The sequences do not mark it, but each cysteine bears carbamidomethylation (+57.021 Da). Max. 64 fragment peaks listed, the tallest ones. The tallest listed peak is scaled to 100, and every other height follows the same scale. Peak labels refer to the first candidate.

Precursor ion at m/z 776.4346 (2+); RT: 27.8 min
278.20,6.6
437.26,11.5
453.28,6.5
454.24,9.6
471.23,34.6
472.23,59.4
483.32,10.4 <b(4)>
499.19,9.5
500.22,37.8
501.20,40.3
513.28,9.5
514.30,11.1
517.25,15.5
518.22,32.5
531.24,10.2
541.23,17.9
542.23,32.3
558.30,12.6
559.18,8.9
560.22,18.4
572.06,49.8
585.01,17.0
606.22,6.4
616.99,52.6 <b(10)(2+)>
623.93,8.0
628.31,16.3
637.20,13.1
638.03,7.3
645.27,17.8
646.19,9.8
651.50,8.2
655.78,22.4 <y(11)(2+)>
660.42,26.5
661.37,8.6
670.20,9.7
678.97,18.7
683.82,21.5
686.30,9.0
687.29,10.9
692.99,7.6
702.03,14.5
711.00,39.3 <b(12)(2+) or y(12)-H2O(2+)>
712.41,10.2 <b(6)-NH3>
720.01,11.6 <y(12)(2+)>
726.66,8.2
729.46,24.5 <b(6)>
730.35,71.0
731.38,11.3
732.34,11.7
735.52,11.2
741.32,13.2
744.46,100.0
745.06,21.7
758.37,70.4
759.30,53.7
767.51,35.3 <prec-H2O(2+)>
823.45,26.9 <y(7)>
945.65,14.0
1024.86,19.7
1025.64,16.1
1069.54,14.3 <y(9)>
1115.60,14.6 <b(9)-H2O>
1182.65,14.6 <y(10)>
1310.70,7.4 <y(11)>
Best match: LKKIMDRM(ox)TVSTL
P(correct): 95%
Modified residues: oxidation on M8 | Chemical formula: C66H122N18O20S2 | Precursor mass error: +1.4 ppm | Bonds covered: 6 of 12 | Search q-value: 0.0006 | Source protein: Protein AMBP (AMBP, P02760) | Taxon: Homo sapiens | Residues whose order the peaks leave open: M5-D6, R7-V10, S11-L13

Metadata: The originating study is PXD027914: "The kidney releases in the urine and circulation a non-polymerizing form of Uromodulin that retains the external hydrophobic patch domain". Species: Homo sapiens. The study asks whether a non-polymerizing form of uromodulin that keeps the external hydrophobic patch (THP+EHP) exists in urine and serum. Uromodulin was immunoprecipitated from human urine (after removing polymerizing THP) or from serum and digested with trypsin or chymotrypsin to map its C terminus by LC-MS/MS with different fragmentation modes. The sample was digested using chymotrypsin. Fragmentation mode: CID. Fragment tolerance: 0.5 m/z.